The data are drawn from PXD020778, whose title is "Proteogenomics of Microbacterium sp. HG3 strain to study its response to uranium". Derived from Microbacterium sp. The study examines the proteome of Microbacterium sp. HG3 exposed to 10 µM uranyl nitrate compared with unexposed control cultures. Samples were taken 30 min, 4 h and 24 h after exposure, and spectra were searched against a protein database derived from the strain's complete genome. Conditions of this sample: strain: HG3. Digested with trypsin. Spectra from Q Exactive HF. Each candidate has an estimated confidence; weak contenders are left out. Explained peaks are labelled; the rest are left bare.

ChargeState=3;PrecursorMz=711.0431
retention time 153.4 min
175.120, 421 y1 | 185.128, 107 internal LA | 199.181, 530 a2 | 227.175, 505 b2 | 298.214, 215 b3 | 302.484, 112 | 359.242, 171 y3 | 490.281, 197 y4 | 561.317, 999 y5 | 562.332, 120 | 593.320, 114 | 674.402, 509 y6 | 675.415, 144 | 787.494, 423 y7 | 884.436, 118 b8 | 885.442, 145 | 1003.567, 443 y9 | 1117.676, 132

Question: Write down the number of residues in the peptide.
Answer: The peptide has 19 residues.

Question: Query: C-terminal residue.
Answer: R = arginine.

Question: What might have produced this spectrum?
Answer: ILAVDDEQMLTDLLAMALR - 0.99

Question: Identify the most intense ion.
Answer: m/z 561.317 is labelled y5, which refers to the last 5 residues (AMALR), charge 1+.